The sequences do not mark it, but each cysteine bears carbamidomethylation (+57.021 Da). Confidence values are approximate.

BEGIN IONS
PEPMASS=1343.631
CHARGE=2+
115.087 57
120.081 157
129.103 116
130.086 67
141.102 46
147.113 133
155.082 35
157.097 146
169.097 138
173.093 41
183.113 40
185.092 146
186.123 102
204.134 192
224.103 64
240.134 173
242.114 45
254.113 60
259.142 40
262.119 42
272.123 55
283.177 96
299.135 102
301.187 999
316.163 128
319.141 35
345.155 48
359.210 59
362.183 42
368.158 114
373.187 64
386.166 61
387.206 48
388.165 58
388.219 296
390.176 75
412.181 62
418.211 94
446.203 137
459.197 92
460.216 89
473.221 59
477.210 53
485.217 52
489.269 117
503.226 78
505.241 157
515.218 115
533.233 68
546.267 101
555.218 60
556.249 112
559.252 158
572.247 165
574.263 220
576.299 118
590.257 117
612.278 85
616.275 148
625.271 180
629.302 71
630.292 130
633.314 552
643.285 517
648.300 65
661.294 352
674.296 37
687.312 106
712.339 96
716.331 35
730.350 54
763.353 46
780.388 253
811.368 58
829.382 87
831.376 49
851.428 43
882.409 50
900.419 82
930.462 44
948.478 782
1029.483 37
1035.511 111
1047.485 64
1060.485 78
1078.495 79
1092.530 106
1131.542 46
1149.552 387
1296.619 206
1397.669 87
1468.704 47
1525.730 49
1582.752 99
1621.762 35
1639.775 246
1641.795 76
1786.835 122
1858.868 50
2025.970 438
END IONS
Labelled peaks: 147.113 is y1, 204.134 is y2, 301.187 is y3, 388.219 is y4, 489.269 is y5, 576.299 is y6, 633.314 is y7, 780.388 is y8, 851.428 is y9, 948.478 is y10, 1035.511 is y11, 1092.530 is y12, 1149.552 is y13, 1296.619 is y14, 1397.669 is y15, 1468.704 is y16, 1525.730 is y17, 1582.752 is y18, 1639.775 is y19, 1786.835 is y20, 2025.970 is y23, 185.092 is b2, 272.123 is b3, 386.166 is b5, 533.233 is b6, 590.257 is b7, 661.294 is b8, 829.382 is b10, 900.419 is b11, 1047.485 is b12, 129.103 is y1-H2O, 130.086 is y1-NH3, 186.123 is y2-H2O, 283.177 is y3-H2O, 930.462 is y10-H2O, 1131.542 is y13-H2O, 1621.762 is y19-H2O, 254.113 is b3-H2O, 368.158 is b5-H2O, 572.247 is b7-H2O, 643.285 is b8-H2O, 811.368 is b10-H2O, 882.409 is b11-H2O, 1029.483 is b12-H2O, 157.097 is a2, 505.241 is a6, 141.102 is int(AP-CO), 155.082 is int(PG), 169.097 is int(AP), 173.093 is int(AT), 224.103 is int(PSG-H2O), 240.134 is int(APA), 242.114 is int(PSG), 262.119 is int(GGF), 299.135 is int(PSGG), 316.163 is int(PAF), 319.141 is int(GGFG), 373.187 is int(FGAP), 387.206 is int(PAAF), 446.203 is int(PSGGF), 460.216 is int(PAFGS), 503.226 is int(PSGGFG), 120.081 is immonium F
Peptide candidates:
1) SPSGGFGAPAAFGGGATFGGSPAFGSTSPGK [firm, 99%]
Explained intensity: 76%
Backbone bonds with an ion: 27 of 30
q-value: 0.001
Measured neutral mass: 2685.247 Da

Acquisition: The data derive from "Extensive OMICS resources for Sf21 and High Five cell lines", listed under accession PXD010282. Species listed for the study: Spodoptera frugiperda and Trichoplusia ni. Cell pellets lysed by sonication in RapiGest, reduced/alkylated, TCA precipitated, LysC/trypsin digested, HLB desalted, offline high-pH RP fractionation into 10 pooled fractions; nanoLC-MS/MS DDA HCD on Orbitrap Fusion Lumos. Enzyme used for proteolysis: trypsin. The peak lists were processed by MaxQuant, which moves fragments of known charge to their 1+ m/z.